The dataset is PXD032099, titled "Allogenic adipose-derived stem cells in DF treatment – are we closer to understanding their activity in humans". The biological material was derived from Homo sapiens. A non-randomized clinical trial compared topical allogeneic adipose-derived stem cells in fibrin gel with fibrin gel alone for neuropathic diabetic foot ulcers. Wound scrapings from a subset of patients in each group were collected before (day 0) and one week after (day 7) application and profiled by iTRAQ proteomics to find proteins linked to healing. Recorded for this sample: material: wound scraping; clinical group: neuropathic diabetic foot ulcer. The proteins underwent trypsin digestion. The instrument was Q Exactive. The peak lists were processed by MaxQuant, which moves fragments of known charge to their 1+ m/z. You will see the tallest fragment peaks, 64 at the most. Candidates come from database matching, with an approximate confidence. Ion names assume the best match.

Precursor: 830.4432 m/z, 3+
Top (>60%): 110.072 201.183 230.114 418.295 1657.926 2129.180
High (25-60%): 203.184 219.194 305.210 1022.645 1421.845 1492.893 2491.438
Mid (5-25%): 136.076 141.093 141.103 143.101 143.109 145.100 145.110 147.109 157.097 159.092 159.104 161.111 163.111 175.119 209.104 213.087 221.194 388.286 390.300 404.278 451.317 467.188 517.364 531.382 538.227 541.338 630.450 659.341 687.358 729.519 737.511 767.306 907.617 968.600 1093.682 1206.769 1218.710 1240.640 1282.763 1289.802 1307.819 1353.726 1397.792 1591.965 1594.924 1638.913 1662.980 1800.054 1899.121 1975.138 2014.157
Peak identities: immonium H (110.07), y2-NH3 (213.09), y2 (230.11), cleaved tag (305.21), int HVDD (467.19), b1 (737.51), b3 (907.62), b4 (1022.65), b5 (1093.68), b6 (1206.77), b7-H2O (1289.80), b7 (1307.82), b8 (1421.85), b9 (1492.89), b10 (1591.97), b11 (1662.98), b12 (1800.05), b13 (1899.12), b14 (2014.16), b15 (2129.18)
Potential peptides: {"(itraq8)-K(itraq8)VADALTNAVAHVDDMPN": 0.99}
Monoisotopic mass: 2488.3205 Da
Bonds covered: 15 of 17
Taxon: Homo sapiens
Neutral mass: 2488.308 Da
Order not fixed by the main ion series: V2-A3, P17-N18